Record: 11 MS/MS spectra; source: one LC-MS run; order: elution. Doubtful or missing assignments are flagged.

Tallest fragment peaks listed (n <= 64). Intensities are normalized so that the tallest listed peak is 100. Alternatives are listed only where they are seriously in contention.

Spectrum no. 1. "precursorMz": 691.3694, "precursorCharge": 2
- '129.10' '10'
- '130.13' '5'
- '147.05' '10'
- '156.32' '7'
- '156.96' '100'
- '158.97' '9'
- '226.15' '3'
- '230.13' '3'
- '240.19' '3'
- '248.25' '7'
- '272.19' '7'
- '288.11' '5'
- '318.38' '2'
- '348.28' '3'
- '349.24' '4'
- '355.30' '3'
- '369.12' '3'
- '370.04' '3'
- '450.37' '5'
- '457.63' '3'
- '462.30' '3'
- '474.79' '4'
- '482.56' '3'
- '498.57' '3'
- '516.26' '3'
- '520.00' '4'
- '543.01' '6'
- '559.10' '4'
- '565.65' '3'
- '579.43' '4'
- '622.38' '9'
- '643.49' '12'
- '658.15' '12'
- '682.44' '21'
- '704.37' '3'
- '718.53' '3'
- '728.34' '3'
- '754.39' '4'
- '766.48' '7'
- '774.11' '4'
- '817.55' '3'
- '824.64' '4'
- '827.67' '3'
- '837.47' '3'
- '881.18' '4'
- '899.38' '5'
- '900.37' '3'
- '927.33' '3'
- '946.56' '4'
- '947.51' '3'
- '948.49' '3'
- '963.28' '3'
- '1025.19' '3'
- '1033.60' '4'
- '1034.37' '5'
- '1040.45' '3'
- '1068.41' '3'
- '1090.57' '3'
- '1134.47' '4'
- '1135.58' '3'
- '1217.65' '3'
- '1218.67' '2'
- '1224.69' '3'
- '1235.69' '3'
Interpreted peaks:
- 147.05: y1 +K
- 248.25: y2 +T
- 349.24: y3 +T
- 158.97: b2 +GT
- 817.55: b7
- 1033.60: b9 +SE
- 1134.47: b10 +T
- 1235.69: b11 +T
- 129.10: y1-H2O
- 230.13: y2-H2O
- 288.11: b3-H2O
- 1217.65: b11-H2O
- 682.44: precursor-H2O++
- 1135.58: b10 M+1
Peptide: GTFLIRESETTK
Confidence: confident
Share of listed intensity explained: 23%
Bonds covered: 5 of 11

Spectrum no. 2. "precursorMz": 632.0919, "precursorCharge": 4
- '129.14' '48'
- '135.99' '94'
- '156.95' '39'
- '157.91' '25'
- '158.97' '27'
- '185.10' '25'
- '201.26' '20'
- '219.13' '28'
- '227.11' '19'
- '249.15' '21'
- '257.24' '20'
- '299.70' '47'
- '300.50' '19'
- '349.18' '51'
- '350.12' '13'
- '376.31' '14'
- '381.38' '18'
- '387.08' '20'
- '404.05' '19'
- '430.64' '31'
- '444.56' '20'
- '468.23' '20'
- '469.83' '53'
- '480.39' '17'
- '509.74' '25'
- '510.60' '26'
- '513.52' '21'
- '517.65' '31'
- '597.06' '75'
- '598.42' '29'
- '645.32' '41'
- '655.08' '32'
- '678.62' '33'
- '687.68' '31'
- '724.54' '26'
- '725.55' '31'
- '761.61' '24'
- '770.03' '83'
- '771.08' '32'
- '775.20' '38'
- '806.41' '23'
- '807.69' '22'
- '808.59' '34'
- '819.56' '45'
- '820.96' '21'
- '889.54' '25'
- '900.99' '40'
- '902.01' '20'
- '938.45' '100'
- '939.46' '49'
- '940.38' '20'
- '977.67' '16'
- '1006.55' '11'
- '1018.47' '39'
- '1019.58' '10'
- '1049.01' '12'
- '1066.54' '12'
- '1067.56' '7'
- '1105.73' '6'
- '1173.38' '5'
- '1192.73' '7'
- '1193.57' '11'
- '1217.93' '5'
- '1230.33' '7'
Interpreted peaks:
- 645.32: y6
- 938.45: y9 +PPV
- 1066.54: y10 +K
- 655.08: y12++ +NQ
- 770.03: y14++ +DD
- 819.56: y15++ +V
- 900.99: y16++ +Y
- 725.55: b6
- 1217.93: b10
- 156.95: y1-H2O
- 129.14: a1
- 257.24: a2 or b4++
- 135.99: imm(Y)
- 939.46: y9 M+1
- 1067.56: y10 M+1
Peptide: RKEVIVYVDDNQKPPVGEGLNR
Confidence: fairly confident
Share of listed intensity explained: 35%
Bonds covered: 7 of 21

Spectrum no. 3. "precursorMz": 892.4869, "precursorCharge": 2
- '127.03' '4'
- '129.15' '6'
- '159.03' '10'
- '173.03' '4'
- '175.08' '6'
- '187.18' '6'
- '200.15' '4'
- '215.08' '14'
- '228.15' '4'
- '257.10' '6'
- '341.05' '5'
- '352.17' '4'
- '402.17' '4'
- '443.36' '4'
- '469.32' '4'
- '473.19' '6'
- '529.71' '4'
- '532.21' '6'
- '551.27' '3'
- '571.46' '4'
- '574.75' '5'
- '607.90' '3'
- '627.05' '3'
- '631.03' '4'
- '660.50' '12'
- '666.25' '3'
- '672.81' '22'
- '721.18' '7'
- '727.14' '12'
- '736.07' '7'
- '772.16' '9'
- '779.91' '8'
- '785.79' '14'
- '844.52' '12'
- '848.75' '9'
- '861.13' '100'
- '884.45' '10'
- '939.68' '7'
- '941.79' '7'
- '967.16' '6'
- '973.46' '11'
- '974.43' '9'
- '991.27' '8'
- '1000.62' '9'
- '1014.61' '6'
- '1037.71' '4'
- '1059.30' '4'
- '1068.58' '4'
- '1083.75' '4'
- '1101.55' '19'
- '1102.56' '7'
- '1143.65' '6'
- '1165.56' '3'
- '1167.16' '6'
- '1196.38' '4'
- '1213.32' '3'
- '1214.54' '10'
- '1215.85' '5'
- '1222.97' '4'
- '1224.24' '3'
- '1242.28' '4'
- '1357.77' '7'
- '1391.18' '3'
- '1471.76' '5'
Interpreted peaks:
- 175.08: y1 +R
- 402.17: y3 +LN
- 473.19: y4 +A
- 844.52: y7 +QNE
- 973.46: y8 +E
- 1101.55: y9 +K
- 551.27: y9++
- 1214.54: y10 +L
- 607.90: y10++
- 736.07: y12++ +QQ
- 785.79: y13++ +V
- 215.08: b2 +TL
- 1068.58: b9
- 727.14: y12-H2O++
- 666.25: b6-NH3
- 1165.56: b10-NH3
- 187.18: a2
- 884.45: precursor-NH3++
- 1102.56: y9 M+1
Peptide: TLVQQLKEQNEALNR
Confidence: confident
Share of listed intensity explained: 30%
Bonds covered: 10 of 14

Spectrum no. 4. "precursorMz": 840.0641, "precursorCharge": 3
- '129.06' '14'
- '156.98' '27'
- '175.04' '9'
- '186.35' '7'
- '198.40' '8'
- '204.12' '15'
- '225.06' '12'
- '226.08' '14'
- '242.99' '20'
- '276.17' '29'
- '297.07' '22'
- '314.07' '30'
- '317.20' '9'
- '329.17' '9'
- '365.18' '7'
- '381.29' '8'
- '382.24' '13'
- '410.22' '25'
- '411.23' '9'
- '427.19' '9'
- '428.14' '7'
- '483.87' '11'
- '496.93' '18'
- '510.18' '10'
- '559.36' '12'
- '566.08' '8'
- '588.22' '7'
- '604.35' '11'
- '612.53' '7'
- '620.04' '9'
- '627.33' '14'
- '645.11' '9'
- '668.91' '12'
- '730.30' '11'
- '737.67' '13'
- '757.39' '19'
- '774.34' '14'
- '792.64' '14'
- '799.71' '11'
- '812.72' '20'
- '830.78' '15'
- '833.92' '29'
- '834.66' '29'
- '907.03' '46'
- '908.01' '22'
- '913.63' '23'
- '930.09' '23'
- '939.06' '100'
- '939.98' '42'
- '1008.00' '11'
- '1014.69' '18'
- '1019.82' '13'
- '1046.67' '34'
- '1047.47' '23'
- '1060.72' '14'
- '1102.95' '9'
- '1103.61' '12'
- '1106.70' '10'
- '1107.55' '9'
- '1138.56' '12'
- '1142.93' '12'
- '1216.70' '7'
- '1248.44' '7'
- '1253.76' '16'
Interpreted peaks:
- 204.12: y2 +GK
- 317.20: y3 +L
- 276.17: y5++ +SM[Oxidation]
- 939.06: y18++
- 1046.67: y20++ +SQ
- 1102.95: y21++ +I
- 1138.56: y22++ +A
- 242.99: b2 +QN
- 314.07: b3 +A
- 427.19: b4 +I
- 645.11: b13++
- 757.39: b15++ +SH
- 129.06: y1-H2O
- 225.06: b2-H2O
- 226.08: b2-NH3
- 297.07: b3-NH3
- 410.22: b4-NH3
- 411.23: b4-NH3 M+1
Peptide: QNAISQPASGSTFSHHSMVSM[Oxidation]LGK
Confidence: leaning
Other contenders: QNAISQPASGSTFSHHSM[Oxidation]VSMLGK, doubtful

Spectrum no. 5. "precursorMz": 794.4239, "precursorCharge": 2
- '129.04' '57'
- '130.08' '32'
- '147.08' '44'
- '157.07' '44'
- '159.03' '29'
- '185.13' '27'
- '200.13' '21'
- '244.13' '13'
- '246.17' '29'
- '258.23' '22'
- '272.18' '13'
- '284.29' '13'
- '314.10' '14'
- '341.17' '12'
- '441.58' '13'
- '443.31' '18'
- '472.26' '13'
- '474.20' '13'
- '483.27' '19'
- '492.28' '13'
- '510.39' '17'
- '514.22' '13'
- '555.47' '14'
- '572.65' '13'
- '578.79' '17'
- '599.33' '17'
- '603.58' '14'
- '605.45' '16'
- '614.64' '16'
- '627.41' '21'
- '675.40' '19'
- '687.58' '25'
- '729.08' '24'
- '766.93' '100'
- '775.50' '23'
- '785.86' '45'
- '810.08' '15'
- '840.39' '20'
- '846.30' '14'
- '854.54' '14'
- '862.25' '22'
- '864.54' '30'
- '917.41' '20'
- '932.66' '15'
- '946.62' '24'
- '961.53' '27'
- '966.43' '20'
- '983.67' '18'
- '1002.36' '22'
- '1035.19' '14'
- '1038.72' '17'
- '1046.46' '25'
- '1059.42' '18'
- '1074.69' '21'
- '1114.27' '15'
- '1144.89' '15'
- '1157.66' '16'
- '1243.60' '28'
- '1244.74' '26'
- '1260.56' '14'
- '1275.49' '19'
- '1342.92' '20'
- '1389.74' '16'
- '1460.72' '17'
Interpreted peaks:
- 147.08: y1 +K
- 246.17: y2 +V
- 474.20: y4 +EV
- 605.45: y5 +M
- 961.53: y8 +VQE
- 1074.69: y9 +L
- 1260.56: y11 +DA
- 200.13: b2 +KA
- 443.31: b4 +QD
- 514.22: b5 +A
- 627.41: b6 +L
- 854.54: b8 +VQ
- 492.28: b9++ +E
- 1243.60: b11 +ME
- 129.04: y1-H2O
- 966.43: b9-NH3
- 599.33: a6
- 1244.74: b11 M+1
Peptide: KAQDALVQEMEVVK
Confidence: confident
Share of listed intensity explained: 29%
Bonds covered: 11 of 13

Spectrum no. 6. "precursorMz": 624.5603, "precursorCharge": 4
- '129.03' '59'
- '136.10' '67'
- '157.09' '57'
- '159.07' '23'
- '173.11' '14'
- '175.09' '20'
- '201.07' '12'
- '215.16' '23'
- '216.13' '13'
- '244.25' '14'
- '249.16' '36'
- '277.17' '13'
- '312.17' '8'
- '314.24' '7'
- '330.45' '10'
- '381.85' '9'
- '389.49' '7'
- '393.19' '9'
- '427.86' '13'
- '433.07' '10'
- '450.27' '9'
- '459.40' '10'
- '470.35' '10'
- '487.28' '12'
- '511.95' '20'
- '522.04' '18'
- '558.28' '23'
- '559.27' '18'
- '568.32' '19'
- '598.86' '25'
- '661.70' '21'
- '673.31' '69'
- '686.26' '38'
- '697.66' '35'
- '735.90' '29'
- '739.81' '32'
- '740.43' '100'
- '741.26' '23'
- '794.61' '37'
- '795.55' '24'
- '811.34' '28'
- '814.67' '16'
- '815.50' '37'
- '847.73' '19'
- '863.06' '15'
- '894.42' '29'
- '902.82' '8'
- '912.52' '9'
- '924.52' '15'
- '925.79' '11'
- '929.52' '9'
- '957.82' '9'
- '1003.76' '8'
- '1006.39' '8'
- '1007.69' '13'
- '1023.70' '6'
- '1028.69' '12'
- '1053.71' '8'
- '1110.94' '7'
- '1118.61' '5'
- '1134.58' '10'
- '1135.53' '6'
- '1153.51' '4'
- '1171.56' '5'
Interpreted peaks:
- 175.09: y1 +R
- 697.66: y5
- 811.34: y6 +N
- 924.52: y7 +I
- 598.86: y10++ +GSK
- 863.06: y14++
- 1028.69: y17++ +TTE
- 686.26: y17+++
- 740.43: y18+++ +Y
- 277.17: b2 +IY
- 522.04: b8++
- 1171.56: b9 +E
- 957.82: b16++
- 157.09: y1-H2O
- 1153.51: b9-H2O
- 249.16: a2
- 136.10: imm(Y)
Peptide: IYYTTERDEQGSKINDFFLR
Confidence: confident
Share of listed intensity explained: 39%
Bonds covered: 11 of 19

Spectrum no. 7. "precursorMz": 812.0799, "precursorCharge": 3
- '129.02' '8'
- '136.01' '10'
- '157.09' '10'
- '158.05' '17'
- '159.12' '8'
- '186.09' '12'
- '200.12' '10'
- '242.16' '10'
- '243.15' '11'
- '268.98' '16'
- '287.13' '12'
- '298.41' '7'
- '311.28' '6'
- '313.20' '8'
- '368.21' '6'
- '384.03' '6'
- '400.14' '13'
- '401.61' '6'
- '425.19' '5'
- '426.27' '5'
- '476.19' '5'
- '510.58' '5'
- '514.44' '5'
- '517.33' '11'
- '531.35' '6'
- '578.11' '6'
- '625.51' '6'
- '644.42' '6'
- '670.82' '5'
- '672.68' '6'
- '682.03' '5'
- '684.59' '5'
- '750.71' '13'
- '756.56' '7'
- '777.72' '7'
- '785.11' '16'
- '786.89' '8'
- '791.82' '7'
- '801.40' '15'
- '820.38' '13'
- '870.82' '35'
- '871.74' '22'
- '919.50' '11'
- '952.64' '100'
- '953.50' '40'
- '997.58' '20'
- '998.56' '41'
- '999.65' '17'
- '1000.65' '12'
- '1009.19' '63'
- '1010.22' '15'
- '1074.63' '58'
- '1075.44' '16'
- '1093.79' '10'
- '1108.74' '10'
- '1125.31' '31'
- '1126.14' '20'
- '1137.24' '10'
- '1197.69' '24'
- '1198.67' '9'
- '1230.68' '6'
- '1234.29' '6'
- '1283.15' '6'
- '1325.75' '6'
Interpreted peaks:
- 517.33: y5
- 820.38: y15++
- 870.82: y16++ +T
- 952.64: y17++ +Y
- 1074.63: y19++ +ML
- 1125.31: y20++ +T
- 750.71: y20+++
- 186.09: b2 +NA
- 287.13: b3 +T
- 531.35: b5 +ML
- 157.09: y1-H2O
- 158.05: a2 or y1-NH3
- 400.14: b4-H2O or y4-H2O
- 785.11: y14++ or b14++
- 1009.19: y18++ or b18++
- 136.01: imm(Y)
Peptide: NATMLYTASQAFLRHPDVAATR
Confidence: fairly confident
Share of listed intensity explained: 45%
Bonds covered: 6 of 21

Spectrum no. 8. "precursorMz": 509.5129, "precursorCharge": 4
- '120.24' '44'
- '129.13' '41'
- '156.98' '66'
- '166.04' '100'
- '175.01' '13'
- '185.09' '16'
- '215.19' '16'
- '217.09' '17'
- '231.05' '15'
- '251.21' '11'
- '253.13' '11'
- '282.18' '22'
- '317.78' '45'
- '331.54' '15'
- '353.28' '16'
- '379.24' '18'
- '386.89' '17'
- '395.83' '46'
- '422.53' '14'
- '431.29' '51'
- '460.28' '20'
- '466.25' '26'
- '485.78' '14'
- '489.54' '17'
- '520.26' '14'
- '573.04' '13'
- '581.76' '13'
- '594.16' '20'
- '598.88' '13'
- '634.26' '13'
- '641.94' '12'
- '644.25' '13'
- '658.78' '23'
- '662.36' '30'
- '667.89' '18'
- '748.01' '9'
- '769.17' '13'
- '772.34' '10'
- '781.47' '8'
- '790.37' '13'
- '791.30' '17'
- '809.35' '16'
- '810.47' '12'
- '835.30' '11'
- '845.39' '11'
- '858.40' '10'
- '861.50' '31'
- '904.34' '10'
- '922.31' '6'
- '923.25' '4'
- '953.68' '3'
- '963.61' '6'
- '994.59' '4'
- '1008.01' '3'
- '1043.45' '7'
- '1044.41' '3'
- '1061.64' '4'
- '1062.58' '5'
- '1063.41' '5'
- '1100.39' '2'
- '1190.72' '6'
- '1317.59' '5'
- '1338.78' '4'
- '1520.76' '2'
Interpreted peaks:
- 166.04: y1 +F
- 253.13: y2 +S
- 845.39: y7
- 379.24: b3 +KHI
- 466.25: b4 +S
- 282.18: b5++ +P
- 662.36: b6 +V
- 331.54: b6++
- 790.37: b7 +Q
- 395.83: b7++
- 861.50: b8 +A
- 431.29: b8++
- 1061.64: b10 +LS
- 1190.72: b11 +E
- 489.54: b13+++ +FK
- 769.17: b14++ +A
- 1043.45: y9-H2O
- 772.34: b7-H2O
- 120.24: imm(F)
Peptide: KHISPVQALSEFKAMDSF
Confidence: confident
Share of listed intensity explained: 43%
Bonds covered: 12 of 17

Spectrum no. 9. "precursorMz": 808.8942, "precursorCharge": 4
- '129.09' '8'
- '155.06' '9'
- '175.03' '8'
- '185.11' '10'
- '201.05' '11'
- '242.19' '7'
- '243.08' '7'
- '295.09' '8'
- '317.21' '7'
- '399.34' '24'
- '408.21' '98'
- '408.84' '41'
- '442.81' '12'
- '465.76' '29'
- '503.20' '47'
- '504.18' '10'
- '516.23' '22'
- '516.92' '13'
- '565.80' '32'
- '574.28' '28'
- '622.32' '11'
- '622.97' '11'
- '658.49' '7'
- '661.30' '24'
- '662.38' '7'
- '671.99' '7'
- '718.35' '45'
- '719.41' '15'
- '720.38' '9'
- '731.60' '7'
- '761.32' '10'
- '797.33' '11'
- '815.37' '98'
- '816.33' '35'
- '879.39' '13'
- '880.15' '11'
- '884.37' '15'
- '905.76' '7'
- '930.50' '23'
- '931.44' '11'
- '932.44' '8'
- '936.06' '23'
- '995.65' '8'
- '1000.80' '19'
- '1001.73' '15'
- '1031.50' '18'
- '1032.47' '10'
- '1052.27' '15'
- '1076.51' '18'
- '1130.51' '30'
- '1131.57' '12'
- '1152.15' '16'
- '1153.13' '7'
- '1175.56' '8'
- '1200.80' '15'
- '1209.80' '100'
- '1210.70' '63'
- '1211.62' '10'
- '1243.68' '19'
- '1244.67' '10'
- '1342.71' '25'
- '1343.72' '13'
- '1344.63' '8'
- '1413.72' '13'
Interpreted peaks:
- 175.03: y1 +R
- 317.21: y3 +AA
- 503.20: y5 +GE
- 574.28: y6 +A
- 661.30: y7 +S
- 718.35: y8 +G
- 815.37: y9 +P
- 408.21: y9++
- 930.50: y10 +D
- 465.76: y10++
- 995.65: y20++
- 1175.56: y23++ +FVL
- 884.37: b7
- 442.81: b7++
- 1031.50: b8 +F
- 516.23: b8++
- 1243.68: b10 +VL
- 622.32: b10++
- 1342.71: b11 +V
- 671.99: b11++
- 1413.72: b12 +A
- 879.39: b15++ +SKE
- 936.06: b16++ +L
- 1000.80: b17++ +E
- 1152.15: b20++ +CAE
- 1209.80: b21++ +D
- 797.33: y9-H2O
- 1200.80: b21-H2O++
- 201.05: a2
- 565.80: b9++ or y12++
- 1052.27: b18++ or y21++
- 1130.51: y12 or b9
- 504.18: y5 M+1
- 662.38: y7 M+1
- 719.41: y8 M+1
- 816.33: y9 M+1
- 931.44: y10 M+1
- 1032.47: b8 M+1
- 1244.67: b10 M+1
- 1343.72: b11 M+1
Peptide: NNERLQEFVLVASKELECAEDPGSAGEAAR
Confidence: confident
Share of listed intensity explained: 74%
Bonds covered: 16 of 29

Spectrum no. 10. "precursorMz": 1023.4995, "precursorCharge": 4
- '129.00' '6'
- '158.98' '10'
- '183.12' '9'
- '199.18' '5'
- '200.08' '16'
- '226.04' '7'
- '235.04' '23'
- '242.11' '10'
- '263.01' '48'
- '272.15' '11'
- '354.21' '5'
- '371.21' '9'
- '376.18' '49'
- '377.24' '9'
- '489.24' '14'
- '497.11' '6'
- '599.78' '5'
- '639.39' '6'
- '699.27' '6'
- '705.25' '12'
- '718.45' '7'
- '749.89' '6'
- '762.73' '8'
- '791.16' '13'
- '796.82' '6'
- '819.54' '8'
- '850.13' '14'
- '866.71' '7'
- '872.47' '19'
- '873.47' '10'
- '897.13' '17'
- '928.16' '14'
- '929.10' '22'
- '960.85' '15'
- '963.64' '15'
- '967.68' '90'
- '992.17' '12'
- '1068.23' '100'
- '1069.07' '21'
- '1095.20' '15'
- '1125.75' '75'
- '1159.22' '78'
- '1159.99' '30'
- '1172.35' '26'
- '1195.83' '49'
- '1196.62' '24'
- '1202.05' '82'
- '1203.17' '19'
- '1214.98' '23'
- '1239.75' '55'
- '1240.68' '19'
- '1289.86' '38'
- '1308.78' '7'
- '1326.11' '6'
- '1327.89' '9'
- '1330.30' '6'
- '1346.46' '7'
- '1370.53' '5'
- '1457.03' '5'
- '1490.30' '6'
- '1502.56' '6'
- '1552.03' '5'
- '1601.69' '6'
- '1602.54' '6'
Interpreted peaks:
- 272.15: y2 +PR
- 371.21: y3 +V
- 699.27: y6 +AEK
- 705.25: y12++
- 929.10: y16++
- 1095.20: y19++ +FGQ
- 1502.56: y28++
- 1601.69: y30++ +PT
- 1068.23: y30+++
- 1159.22: y33+++ +TGD
- 1202.05: y34+++ +Q
- 1239.75: y35+++ +I
- 1326.11: y37+++ +FI
- 263.01: b2 +DF
- 376.18: b3 +I
- 489.24: b4 +I
- 718.45: b6 +QT
- 354.21: y3-NH3
- 235.04: a2
- 791.16: y14++ or y21-H2O+++
- 377.24: b3 M+1
Peptide: DFIIQTGDPTGTGRGGESIFGQLYGDQASFFEAEKVPR
Confidence: fairly confident
Share of listed intensity explained: 45%
Bonds covered: 14 of 37

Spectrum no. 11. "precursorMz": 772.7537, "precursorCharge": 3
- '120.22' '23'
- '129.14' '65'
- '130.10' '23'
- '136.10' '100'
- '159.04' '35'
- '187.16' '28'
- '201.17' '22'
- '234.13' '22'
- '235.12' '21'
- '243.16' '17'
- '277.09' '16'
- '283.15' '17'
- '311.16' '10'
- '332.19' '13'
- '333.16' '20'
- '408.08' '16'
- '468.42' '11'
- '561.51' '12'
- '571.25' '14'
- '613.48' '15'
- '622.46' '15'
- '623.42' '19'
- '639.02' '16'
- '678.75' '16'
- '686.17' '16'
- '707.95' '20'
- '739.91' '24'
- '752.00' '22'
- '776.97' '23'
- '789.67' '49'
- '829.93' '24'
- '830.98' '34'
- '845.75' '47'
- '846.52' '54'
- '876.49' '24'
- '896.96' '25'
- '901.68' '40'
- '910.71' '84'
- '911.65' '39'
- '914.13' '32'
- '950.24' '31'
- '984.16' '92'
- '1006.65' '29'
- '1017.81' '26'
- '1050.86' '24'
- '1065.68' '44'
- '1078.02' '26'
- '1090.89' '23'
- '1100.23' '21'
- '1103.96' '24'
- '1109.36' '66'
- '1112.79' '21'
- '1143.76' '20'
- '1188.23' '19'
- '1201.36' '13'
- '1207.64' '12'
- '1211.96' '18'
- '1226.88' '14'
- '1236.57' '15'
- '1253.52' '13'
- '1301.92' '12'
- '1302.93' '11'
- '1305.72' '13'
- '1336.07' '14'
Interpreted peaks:
- 234.13: y2 +SK
- 333.16: y3 +V
- 561.51: y5 +LD
- 1301.92: y11
- 707.95: y12++ +L
- 845.75: y14++ +IY
- 910.71: y15++ +E
- 984.16: y16++ +F
- 1065.68: y17++ +Y
- 1109.36: y18++ +S
- 739.91: y18+++
- 187.16: b2 +VS
- 129.14: y1-H2O
- 901.68: y15-H2O++
- 1100.23: y18-H2O++
- 332.19: b3-H2O
- 159.04: a2
- 789.67: y13++ or y7
- 120.22: imm(F)
- 136.10: imm(Y)
- 1302.93: y11 M+1
Peptide: VSYFEIYLDKIRDLLDVSK
Confidence: confident
Share of listed intensity explained: 48%
Bonds covered: 10 of 18

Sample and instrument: Sample from Mus musculus. Experimental condition: strain: Swiss; material: brain synaptic membrane fraction; time: postnatal day 15. Protein digestion was performed with trypsin. Acquisition details: instrument Orbitrap Fusion, fragmentation HCD. Fragment tolerance: 0.5 m/z.